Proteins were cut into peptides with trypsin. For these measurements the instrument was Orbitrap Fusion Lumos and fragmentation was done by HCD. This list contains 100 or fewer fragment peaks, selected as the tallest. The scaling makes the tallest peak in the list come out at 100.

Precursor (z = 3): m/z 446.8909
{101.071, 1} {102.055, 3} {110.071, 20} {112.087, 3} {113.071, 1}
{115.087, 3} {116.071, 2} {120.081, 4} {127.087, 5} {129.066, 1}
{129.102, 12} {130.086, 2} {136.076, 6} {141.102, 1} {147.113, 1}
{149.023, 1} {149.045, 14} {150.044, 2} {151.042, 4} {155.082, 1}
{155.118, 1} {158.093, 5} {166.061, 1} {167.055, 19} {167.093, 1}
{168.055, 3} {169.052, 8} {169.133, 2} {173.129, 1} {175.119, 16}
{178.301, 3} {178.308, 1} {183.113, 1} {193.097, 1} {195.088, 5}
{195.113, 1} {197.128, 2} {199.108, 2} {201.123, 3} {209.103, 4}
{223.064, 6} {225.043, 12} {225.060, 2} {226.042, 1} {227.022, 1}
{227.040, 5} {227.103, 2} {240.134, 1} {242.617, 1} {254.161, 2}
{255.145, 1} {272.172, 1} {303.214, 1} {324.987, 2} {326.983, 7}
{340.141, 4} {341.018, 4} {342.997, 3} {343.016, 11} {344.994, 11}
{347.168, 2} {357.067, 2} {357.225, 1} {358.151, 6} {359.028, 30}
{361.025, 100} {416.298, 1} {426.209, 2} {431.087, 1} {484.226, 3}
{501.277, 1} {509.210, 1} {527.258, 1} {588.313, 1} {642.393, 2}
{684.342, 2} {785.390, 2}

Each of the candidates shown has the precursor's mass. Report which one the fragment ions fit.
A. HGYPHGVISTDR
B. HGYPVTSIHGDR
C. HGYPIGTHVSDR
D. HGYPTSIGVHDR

Answer: B
Number of matched b and y ions: 3 for A, 8 for B, 3 for C and 3 for D.

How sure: confident, 99%
Assignments: immonium H (110.071) | immonium R-NH3 (112.087) | immonium Y (136.076) | y1-NH3 (158.093) | a2 (167.093) | y1 (175.119) | b2 (195.088) | y4(2+) (242.617) | b3-H2O (340.141) | y3 (347.168) | b3 (358.151) | y4 (484.226) | y6 (684.342) | y7 (785.390)